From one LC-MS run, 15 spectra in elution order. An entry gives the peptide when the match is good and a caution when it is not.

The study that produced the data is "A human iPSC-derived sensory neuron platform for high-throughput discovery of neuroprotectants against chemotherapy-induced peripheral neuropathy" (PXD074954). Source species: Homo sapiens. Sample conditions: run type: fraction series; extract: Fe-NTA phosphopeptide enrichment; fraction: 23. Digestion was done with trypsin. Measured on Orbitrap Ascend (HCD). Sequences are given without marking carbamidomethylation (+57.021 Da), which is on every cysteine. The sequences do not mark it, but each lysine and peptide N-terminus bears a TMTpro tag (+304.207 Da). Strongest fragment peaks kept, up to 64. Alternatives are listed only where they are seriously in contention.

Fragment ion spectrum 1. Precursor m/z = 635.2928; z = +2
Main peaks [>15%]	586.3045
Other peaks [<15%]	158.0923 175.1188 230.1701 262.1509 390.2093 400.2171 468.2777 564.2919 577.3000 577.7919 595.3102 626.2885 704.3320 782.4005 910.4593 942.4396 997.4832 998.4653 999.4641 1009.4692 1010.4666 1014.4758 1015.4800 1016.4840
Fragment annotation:
mz,ion
158.0923,y1-NH3
175.1188,y1
262.1509,y2
390.2093,y3
468.2777,b1
586.3045,p-H3PO4++
626.2885,p-H2O++
704.3320,y7-H3PO4
782.4005,b5-H3PO4
910.4593,b6-H3PO4
997.4832,b7-H3PO4
Likeliest peptide: YS[+79.9663]SGTQSR
Confidence in the match: doubtful, 25%
Other candidates: YSS[+79.9663]GTQSR (doubtful, 25%); YSSGT[+79.9663]QSR (doubtful, 20%)
Same sequence; the site is what is uncertain.

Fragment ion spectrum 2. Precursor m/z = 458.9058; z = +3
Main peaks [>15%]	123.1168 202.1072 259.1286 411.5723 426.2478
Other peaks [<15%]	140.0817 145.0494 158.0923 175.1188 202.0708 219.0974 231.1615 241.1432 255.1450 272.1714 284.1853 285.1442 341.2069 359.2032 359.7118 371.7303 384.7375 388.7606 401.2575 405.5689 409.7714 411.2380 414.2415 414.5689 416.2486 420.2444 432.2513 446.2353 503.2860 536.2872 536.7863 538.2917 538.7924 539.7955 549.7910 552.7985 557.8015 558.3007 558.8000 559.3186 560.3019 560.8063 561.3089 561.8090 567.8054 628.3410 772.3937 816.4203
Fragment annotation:
mz,ion
158.0923,y1-NH3
175.1188,y1
231.1615,b1++
255.1450,y2-NH3
272.1714,y2
359.2032,y3
359.7118,b4-H3PO4++
426.2478,p-H3PO4+++
446.2353,y4
503.2860,b7-H3PO4++
559.3186,y5
628.3410,y6-H3PO4
816.4203,y8-H3PO4
Likeliest peptide: RSTS[+79.9663]LSSPR
Confidence in the match: leaning, 80%
Other candidates: RS[+79.9663]TSLSSPR (doubtful, 10%); RST[+79.9663]SLSSPR (doubtful, 5%)
Same sequence; the site is what is uncertain.

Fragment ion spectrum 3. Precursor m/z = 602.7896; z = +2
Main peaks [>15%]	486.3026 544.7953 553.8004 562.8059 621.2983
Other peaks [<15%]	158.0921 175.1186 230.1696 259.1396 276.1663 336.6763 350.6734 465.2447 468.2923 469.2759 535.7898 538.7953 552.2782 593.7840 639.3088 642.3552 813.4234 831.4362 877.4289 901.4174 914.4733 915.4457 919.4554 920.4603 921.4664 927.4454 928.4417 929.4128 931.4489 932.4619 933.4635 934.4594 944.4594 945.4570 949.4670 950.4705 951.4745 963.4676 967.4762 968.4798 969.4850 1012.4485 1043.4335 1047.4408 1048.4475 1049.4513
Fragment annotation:
mz,ion
158.0921,y1-NH3
175.1186,y1
259.1396,y2-NH3
276.1663,y2
465.2447,b1
468.2923,y4-H2O
469.2759,y4-NH3
486.3026,y4
552.2782,b2
553.8004,p-H3PO4++
593.7840,p-H2O++
621.2983,b3-H3PO4
642.3552,y6-H3PO4
831.4362,b5-H3PO4
901.4174,a5
929.4128,b5
1012.4485,b6-H2O
Likeliest peptide: CSS[+79.9663]PLTR
Confidence in the match: confident, 99%
Molecular formula: C40[13C]7H83N12[15N]2O18PS; Order not fixed by the main ion series: P4-L5

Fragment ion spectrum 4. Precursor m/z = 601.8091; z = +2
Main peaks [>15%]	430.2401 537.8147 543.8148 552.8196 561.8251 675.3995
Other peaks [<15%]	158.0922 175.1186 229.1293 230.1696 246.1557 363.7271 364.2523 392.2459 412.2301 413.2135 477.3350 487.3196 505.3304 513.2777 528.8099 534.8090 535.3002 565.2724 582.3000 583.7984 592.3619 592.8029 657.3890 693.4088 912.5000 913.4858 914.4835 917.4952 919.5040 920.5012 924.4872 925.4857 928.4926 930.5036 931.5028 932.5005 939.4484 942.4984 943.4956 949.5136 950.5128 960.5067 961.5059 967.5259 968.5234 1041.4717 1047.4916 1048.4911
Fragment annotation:
mz,ion
158.0922,y1-NH3
175.1186,y1
229.1293,y2-NH3
246.1557,y2
364.2523,a1
392.2459,b1
412.2301,y4-H2O
413.2135,y4-NH3
430.2401,y4
477.3350,a2
487.3196,b2-H2O
505.3304,b2
513.2777,y5-H3PO4
552.8196,p-H3PO4++
592.3619,b3
592.8029,p-H2O++
675.3995,b4-H3PO4
939.4484,b6-H2O
Likeliest peptide: SIST[+79.9663]PSAR
Confidence in the match: confident, 99%
Molecular formula: C41[13C]7H85N12[15N]2O19P; Order not fixed by the main ion series: P5-S6

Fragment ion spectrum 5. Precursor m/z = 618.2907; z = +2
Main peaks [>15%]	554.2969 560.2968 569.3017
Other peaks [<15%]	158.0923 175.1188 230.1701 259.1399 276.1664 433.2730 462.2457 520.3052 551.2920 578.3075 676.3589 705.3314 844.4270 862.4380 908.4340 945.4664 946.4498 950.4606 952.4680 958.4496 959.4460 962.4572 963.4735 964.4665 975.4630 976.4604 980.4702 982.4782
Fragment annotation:
mz,ion
158.0923,y1-NH3
175.1188,y1
259.1399,y2-NH3
276.1664,y2
433.2730,b1
462.2457,y3
520.3052,b2
569.3017,p-H3PO4++
676.3589,b4-H3PO4
705.3314,y6-H3PO4
862.4380,b5-H3PO4
Likeliest peptide: QSS[+79.9663]SWTR
Confidence in the match: tentative, 55%
Other candidates: QSSS[+79.9663]WTR (doubtful, 35%)
Same sequence; the site is what is uncertain.

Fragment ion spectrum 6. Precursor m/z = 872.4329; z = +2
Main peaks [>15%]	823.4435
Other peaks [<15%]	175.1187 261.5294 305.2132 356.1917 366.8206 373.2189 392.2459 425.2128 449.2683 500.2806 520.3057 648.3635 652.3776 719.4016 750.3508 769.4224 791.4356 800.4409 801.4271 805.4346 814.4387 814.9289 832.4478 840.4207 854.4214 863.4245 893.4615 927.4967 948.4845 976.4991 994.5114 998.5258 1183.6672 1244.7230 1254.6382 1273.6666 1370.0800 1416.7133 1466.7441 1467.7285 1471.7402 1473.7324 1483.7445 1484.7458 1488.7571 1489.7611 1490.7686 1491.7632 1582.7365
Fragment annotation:
mz,ion
175.1187,y1
305.2132,tag ion
356.1917,y3-NH3
373.2189,y3
392.2459,b1
449.2683,b2
520.3057,b3
648.3635,b4
652.3776,y6-H3PO4
719.4016,b5
750.3508,y6
823.4435,p-H3PO4++
863.4245,p-H2O++
893.4615,b7
927.4967,y9-H3PO4
976.4991,b8-H2O
994.5114,b8
998.5258,y10-H3PO4
1254.6382,y13-H3PO4
1273.6666,b11-H3PO4
Likeliest peptide: SGAQASSTPLS[+79.9663]PTR
Confidence in the match: confident, 99%
Molecular formula: C63[13C]7H120N19[15N]2O28P; Order not fixed by the main ion series: P9-S11, P12-T13

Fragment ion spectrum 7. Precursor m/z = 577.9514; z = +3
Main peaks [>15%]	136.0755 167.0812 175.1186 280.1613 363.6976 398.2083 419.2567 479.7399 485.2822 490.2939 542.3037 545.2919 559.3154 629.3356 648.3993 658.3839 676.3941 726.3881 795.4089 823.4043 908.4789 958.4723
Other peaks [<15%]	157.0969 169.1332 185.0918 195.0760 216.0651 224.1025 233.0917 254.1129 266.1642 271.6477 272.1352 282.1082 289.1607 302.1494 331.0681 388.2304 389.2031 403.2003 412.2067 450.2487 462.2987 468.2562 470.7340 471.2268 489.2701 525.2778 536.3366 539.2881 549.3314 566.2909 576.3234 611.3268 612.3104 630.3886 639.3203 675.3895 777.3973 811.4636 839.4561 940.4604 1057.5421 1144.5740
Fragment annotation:
mz,ion
136.0755,Y immonium
157.0969,internal PS-CO
167.0812,internal PS-H2O
175.1186,y1
185.0918,internal PS
272.1352,y2-NH3
289.1607,y2
331.0681,internal YS[+79.9663]
363.6976,y7++
388.2304,y3
398.2083,y8-H3PO4++
419.2567,b1
462.2987,a2
468.2562,y4-NH3
479.7399,y9-H3PO4++
485.2822,y4
490.2939,b2
525.2778,y5-NH3
542.3037,y5
545.2919,p-H3PO4+++
549.3314,a3
559.3154,b3-H2O
611.3268,y6-H2O
612.3104,y6-NH3
629.3356,y6
648.3993,a4
658.3839,b4-H2O
676.3941,b4
726.3881,y7
795.4089,y8-H3PO4
811.4636,a5
839.4561,b5
908.4789,b6-H3PO4
958.4723,y9-H3PO4
1057.5421,y10-H3PO4
1144.5740,y11-H3PO4
Likeliest peptide: NASVYS[+79.9663]PSGPVNR
Confidence in the match: confident, 99%
Molecular formula: C65[13C]7H116N19[15N]2O26P; Order not fixed by the main ion series: S3-V4

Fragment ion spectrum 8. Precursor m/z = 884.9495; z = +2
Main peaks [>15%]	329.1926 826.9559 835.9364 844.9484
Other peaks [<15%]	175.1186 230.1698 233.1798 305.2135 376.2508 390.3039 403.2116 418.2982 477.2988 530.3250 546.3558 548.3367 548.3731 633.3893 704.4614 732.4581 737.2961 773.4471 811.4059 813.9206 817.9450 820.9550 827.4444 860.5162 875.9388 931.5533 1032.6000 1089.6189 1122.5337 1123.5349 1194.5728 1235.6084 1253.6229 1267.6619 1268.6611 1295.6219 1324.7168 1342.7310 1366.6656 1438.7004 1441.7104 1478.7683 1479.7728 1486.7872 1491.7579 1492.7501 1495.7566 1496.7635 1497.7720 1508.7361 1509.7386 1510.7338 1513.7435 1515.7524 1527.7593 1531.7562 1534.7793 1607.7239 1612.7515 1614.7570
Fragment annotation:
mz,ion
175.1186,y1
305.2135,tag ion
329.1926,y3
390.3039,a1
418.2982,b1
546.3558,b2
633.3893,b3
704.4614,a4
732.4581,b4
737.2961,y7
811.4059,y9-H3PO4
860.5162,b5
875.9388,p-H2O++
931.5533,b6
1032.6000,b7
1089.6189,b8
1253.6229,y13-H3PO4
1342.7310,b11-H3PO4
Likeliest peptide: LQSVQATGPSS[+79.9663]PGR
Confidence in the match: fairly confident, 90%
Other candidates: LQSVQATGPS[+79.9663]SPGR (doubtful, 10%)
Same sequence; the site is what is uncertain.
Molecular formula: C65[13C]7H123N20[15N]2O27P; Order not fixed by the main ion series: P9-S11, P12-G13

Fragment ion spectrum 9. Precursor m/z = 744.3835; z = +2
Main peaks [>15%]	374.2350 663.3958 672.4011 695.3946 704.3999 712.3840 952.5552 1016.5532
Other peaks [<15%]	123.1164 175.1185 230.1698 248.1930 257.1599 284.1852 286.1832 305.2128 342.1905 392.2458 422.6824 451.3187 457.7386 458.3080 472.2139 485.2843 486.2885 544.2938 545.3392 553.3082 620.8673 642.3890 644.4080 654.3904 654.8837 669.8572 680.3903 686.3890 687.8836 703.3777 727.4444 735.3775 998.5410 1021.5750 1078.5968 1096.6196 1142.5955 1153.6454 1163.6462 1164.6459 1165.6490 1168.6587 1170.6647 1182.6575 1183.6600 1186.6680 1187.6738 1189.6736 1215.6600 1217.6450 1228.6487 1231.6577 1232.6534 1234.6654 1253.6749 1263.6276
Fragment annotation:
mz,ion
175.1185,y1
257.1599,y2-NH3
305.2128,tag ion
458.3080,y4
472.2139,b1
545.3392,y5
644.4080,y6
695.3946,p-H3PO4++
712.3840,p-CH4SO++
727.4444,y7-CH4SO
735.3775,p-H2O++
952.5552,y9-CH4SO
998.5410,y9-H2O
1016.5532,y9
1215.6600,b9-H3PO4
Likeliest peptide: S[+79.9663]PQM[+15.9949]VSAIVR
Confidence in the match: confident, 99%
Molecular formula: C54[13C]7H108N15[15N]2O21PS; Order not fixed by the main ion series: P2-M4, A7-V9

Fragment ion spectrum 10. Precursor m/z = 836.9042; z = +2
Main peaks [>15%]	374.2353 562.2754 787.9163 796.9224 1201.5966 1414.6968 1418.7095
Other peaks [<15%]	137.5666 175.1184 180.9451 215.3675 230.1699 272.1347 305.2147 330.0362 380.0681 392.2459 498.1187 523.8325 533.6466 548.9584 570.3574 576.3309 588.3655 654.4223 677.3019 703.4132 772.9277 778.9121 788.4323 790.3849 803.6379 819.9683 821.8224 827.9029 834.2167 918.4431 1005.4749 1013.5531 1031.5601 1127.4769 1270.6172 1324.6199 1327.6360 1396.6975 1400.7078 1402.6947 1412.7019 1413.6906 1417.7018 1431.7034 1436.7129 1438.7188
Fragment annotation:
mz,ion
175.1184,y1
272.1347,y2-NH3
305.2147,tag ion
562.2754,y4
570.3574,b3-H3PO4
677.3019,y5
787.9163,p-H3PO4++
790.3849,y6
827.9029,p-H2O++
918.4431,y7
1005.4749,y8
1013.5531,b7-H3PO4
1201.5966,y10
1400.7078,b10-H3PO4
Likeliest peptide: S[+79.9663]PVSQLDCLNR
Confidence in the match: confident, 99%
Molecular formula: C60[13C]7H115N18[15N]2O25PS; Order not fixed by the main ion series: P2-V3, C8-N10

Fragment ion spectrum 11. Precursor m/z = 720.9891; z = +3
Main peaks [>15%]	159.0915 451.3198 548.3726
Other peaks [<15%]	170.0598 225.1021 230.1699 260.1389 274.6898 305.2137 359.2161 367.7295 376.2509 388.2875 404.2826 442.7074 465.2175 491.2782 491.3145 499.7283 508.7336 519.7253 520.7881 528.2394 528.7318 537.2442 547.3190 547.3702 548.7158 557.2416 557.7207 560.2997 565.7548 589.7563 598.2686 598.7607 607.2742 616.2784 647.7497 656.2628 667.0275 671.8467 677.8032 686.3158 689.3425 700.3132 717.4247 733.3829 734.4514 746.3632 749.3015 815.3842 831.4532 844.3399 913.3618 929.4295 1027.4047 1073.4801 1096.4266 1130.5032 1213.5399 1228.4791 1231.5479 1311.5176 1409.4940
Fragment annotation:
mz,ion
159.0915,W immonium
274.6898,y2++
305.2137,tag ion
359.2161,y3-NH3++
367.7295,y3++
376.2509,b1
451.3198,y1
491.2782,b2
548.3726,y2
560.2997,b3-H3PO4
689.3425,b4-H3PO4
717.4247,y3-NH3
734.4514,y3
746.3632,b5-H3PO4
844.3399,b5
913.3618,b6-H3PO4
1027.4047,b7-H3PO4
1228.4791,b10-H3PO4
1409.4940,b11-H2O
Likeliest peptide: ADS[+79.9663]EGS[+79.9663]NSGGTWPK
Confidence in the match: fairly confident, 90%
Other candidates: ADS[+79.9663]EGSNS[+79.9663]GGTWPK (doubtful, 10%)
Same sequence; the site is what is uncertain.
Molecular formula: C73[13C]14H137N19[15N]4O36P2; Order not fixed by the main ion series: S3-G5, S6-T11

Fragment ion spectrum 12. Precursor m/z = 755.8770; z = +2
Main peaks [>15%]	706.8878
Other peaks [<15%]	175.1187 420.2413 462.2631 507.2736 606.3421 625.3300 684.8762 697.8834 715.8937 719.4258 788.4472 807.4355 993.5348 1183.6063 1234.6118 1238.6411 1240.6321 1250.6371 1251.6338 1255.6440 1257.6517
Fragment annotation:
mz,ion
175.1187,y1
420.2413,b1
462.2631,y4
507.2736,b2
606.3421,b3
625.3300,y5
706.8878,p-H3PO4++
719.4258,b4
788.4472,b5-H3PO4
807.4355,y7-H3PO4
993.5348,y9-H3PO4
Likeliest peptide: DSVLS[+79.9663]YTSVR
Confidence in the match: confident, 99%
Molecular formula: C56[13C]7H105N14[15N]2O24P; Order not fixed by the main ion series: T7-V9

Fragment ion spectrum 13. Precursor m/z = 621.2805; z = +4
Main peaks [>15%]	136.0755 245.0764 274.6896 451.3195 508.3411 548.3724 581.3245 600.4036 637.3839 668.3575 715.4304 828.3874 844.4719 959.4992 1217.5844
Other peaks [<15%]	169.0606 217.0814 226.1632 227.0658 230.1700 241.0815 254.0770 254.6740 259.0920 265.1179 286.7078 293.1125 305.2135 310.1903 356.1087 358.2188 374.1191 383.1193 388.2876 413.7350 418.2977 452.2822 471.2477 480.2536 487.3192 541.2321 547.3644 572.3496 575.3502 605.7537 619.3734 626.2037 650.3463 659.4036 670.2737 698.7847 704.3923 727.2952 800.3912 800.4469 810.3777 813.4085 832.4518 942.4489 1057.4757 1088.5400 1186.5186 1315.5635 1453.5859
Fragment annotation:
mz,ion
136.0755,Y immonium
217.0814,internal ES
226.1632,y1++
227.0658,internal DE-H2O
241.0815,internal EE-H2O
245.0764,internal DE
254.6740,y2++
259.0920,internal EE
265.1179,internal YE-CO
293.1125,internal YE
305.2135,tag ion
310.1903,y3-H2O++
356.1087,internal DEE-H2O
374.1191,internal DEE
451.3195,y1
452.2822,b1
508.3411,y2
581.3245,b2
619.3734,y3-H2O
637.3839,y3
650.3463,b3-H2O
668.3575,b3
800.3912,a4
800.4469,y4
810.3777,b4-H2O
828.3874,b4
Likeliest peptide: FESCSS[+79.9663]DEEGGLYEGK
Confidence in the match: leaning, 75%
Other candidates: FESCS[+79.9663]SDEEGGLYEGK (doubtful, 20%)
Same sequence; the site is what is uncertain.

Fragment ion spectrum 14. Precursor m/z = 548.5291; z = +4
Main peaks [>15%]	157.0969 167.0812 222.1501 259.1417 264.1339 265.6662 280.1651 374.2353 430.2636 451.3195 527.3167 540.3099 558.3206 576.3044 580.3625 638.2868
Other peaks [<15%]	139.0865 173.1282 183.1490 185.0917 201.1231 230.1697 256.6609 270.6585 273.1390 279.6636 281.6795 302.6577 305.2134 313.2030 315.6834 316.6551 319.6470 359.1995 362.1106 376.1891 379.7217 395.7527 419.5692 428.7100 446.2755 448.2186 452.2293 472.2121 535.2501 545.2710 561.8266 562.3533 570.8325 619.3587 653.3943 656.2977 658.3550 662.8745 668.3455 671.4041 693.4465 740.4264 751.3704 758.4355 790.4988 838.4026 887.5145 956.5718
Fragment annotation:
mz,ion
157.0969,internal PS-CO
167.0812,internal PS-H2O
173.1282,internal SL-CO
185.0917,internal PS
201.1231,internal SL
281.6795,y2-H2O++
305.2134,tag ion
362.1106,internal PPS[+79.9663]
395.7527,y4++
430.2636,y5-H3PO4++
451.3195,y1
472.2121,b1
527.3167,y7-H3PO4++
558.3206,b3-H3PO4
562.3533,y2-H2O
570.8325,y8-H3PO4++
576.3044,y7++
580.3625,y2
619.3587,y9-H3PO4++
638.2868,b3-H2O
656.2977,b3
662.8745,y10-H3PO4++
668.3455,y9++
671.4041,b4-H3PO4
693.4465,y3
751.3704,b4-H2O
758.4355,b5-H3PO4
790.4988,y4
838.4026,b5-H2O
956.5718,y6-H3PO4
Likeliest peptide: S[+79.9663]PSLSPSPPS[+79.9663]PLEK
Confidence in the match: confident, 98%
Molecular formula: C79[13C]14H155N17[15N]4O34P2; Order not fixed by the main ion series: P2-S3, L4-S5, P6-S7, P8-S10

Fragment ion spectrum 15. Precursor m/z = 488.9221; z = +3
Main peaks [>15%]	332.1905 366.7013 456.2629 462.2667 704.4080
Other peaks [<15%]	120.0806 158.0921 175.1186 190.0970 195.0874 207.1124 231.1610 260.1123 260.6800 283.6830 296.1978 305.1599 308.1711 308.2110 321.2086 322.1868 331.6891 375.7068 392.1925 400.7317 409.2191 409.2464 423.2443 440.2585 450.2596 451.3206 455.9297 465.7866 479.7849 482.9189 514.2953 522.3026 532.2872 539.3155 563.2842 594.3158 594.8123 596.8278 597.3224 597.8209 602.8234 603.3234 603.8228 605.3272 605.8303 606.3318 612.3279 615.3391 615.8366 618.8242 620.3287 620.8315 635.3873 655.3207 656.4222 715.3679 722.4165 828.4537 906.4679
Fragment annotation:
mz,ion
120.0806,F immonium
158.0921,y1-NH3
175.1186,y1
231.1610,b1++
305.1599,y2-NH3
322.1868,y2
332.1905,b3++
366.7013,b4-H3PO4++
392.1925,y3-NH3
409.2191,y3
423.2443,b5-H3PO4++
456.2629,p-H3PO4+++
479.7849,b6-H3PO4++
482.9189,p-H2O+++
522.3026,y4
563.2842,b7-H2O++
635.3873,y5
704.4080,y6-H3PO4
906.4679,y8-H3PO4
Likeliest peptide: RSDS[+79.9663]LLSFR
Confidence in the match: confident, 98%
Molecular formula: C54[13C]7H103N16[15N]2O21P; Order not fixed by the main ion series: S2-D3